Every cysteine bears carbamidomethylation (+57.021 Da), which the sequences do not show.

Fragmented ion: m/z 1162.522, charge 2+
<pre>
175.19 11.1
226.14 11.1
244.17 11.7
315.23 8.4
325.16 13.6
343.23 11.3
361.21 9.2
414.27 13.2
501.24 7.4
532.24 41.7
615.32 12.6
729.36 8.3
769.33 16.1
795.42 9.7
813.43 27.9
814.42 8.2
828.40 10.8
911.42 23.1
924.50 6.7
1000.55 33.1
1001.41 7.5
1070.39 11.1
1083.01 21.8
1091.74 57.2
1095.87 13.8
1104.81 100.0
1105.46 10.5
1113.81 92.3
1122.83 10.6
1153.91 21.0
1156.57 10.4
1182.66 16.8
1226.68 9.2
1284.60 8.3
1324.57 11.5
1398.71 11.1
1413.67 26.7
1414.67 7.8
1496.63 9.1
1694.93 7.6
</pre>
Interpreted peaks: y1 +R at 175.19 | y2 +W at 361.21 | y4 +GN at 532.24 | y7 +PTT[Phospho] at 911.42 | y11 at 1324.57 | y13 +GD at 1496.63 | y22^2 at 1104.81 | b2 +DK at 244.17 | b3 +V at 343.23 | b4 +A at 414.27 | b5 +S at 501.24 | b9 at 729.36 | b10 +V at 828.40 | b12 +GD at 1000.55 | b14 +GV at 1156.57 | b15 +Q at 1284.60 | b16 +E at 1413.67 | y7-98 at 813.43 | y9-98 at 1070.39 | y11-98 at 1226.68 | y13-98 at 1398.71 | b2-18 at 226.14 | b3-18 at 325.16 | b19-98 at 1694.93 | a3 at 315.23 | b7 or y5-98 at 615.32 | precursor-98^2 at 1113.81 | b12 iso1 at 1001.41 | b16 iso1 at 1414.67
Possible sequences: {"DKVASGGGGVGDGVQEPTT[Phospho]GNWR": "favoured, 70%", "DKVASGGGGVGDGVQEPT[Phospho]TGNWR": "outside chance, 25%"}
The peaks do not settle the modification site.
Precursor neutral mass: 2323.029 Da

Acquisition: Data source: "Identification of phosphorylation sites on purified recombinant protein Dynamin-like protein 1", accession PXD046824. The sample originates from Homo sapiens. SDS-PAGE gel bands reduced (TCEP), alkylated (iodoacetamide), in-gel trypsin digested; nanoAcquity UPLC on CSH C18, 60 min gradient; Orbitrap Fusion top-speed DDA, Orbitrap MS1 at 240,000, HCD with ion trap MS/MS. Sample details: material: purified recombinant Drp1 protein; extract: in-gel trypsin digest. Spectrometer: Orbitrap Fusion. Fragment m/z values are accurate only to about 0.5.